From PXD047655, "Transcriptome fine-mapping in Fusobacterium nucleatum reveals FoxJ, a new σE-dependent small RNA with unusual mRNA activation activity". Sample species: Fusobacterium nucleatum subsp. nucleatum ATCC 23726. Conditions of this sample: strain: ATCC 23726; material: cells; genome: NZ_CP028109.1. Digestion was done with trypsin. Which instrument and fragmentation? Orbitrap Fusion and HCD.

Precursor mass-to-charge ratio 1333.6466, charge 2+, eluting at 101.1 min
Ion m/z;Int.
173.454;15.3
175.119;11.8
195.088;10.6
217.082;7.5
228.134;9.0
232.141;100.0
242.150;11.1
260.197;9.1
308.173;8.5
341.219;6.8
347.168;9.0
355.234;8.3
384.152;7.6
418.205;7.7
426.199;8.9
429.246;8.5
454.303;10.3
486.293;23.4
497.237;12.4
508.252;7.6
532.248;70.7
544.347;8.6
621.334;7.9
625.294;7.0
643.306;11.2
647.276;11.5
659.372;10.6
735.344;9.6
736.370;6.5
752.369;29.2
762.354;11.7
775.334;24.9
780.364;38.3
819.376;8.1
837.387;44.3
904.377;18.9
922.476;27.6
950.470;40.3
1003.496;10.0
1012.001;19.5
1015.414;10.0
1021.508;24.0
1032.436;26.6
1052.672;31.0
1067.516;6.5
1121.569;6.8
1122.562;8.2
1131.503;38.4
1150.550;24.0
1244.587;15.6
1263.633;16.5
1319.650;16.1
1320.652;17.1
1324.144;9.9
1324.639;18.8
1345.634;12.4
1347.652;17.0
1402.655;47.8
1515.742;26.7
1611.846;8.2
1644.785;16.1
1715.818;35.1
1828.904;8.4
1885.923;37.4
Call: GGLSEAQHGIAELGTIVQEQDNADGR with an M+1 precursor
Confidence: 90%
Modified residues: none | Molecular formula: C109H177N35O43 | Precursor neutral mass: 2665.279 Da (M+1 peak) | Order taken from the database: G1-L3, S4-Q7
Ions assigned: y2 at 232.141, y5 at 532.248, y13 at 1402.655, b9 at 837.387, b10 at 950.470, y10 at 1131.503, b8 at 780.364, y18 at 1885.923, y16 at 1715.818, a8 at 752.369, a10 at 922.476, y14 at 1515.742, y9 at 1032.436, y7 at 775.334, b11 at 1021.508, b12 at 1150.550, y19(2+) at 1012.001, y8 at 904.377, parent-NH3(2+) at 1324.639, b14 at 1320.652, b13 at 1263.633, y15 at 1644.785, y11 at 1244.587, y12 at 1345.634, b6-H2O at 497.237, y1 at 175.119, b8-H2O at 762.354, y6 at 647.276, b7 at 643.306, int. GIA at 242.150, int. HG at 195.088, b11-H2O at 1003.496, y9-NH3 at 1015.414, parent-H2O(2+) at 1324.144, b3 at 228.134, y3 at 347.168, b5-H2O at 426.199, int. HGI at 308.173, y17 at 1828.904, a12 at 1122.562, b9-H2O at 819.376, y4 at 418.205, int. SE at 217.082, b7-H2O at 625.294, int. IVQ at 341.219, b21(2+) at 1067.516